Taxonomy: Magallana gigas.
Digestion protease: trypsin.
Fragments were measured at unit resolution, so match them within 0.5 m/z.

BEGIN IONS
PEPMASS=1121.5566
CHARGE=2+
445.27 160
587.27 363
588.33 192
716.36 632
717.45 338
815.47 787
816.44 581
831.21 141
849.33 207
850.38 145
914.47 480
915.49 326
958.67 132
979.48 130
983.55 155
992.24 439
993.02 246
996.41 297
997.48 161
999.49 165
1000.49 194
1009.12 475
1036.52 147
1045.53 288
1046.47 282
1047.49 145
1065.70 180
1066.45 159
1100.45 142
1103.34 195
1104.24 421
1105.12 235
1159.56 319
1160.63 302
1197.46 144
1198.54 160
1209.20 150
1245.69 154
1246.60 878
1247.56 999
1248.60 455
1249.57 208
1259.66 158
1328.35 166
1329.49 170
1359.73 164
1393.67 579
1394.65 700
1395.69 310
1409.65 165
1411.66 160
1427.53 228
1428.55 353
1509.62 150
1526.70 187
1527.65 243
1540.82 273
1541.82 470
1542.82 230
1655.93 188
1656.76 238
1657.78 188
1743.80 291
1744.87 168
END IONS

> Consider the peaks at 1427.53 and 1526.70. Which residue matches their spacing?
Peak-to-peak difference 99.17; matches valine (V), residue mass 99.07.

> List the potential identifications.
1) IIGSESDFFSNMVVEAANAIK	0.99

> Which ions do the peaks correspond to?
y4+ 445.27 | y7+ 716.36 | y8+ 815.47 | y9+ 914.47 | y10+ 1045.53 | y11+ 1159.56 | y12+ 1246.60 | y13+ 1393.67 | y14+ 1540.82 | b8+ 849.33 | b9+ 996.41 | b11+ 1197.46 | b13+ 1427.53 | b14+ 1526.70 | b13-H2O+ 1409.65 | b14-NH3+ 1509.62 | y6+ or b6+ 587.27 | y7+ iso1 717.45 | b8+ iso1 850.38 | y9+ iso1 915.49 | b9+ iso1 997.48

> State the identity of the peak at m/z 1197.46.
m/z: 1197.46 | Ion: b11+ | Description: the first 11 residues (IIGSESDFFSN), charge 1+

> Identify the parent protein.
T-complex protein 1 subunit alpha (A0A8W8LAX1), residues 163 to 183; it is shared, with other genes numbering 2.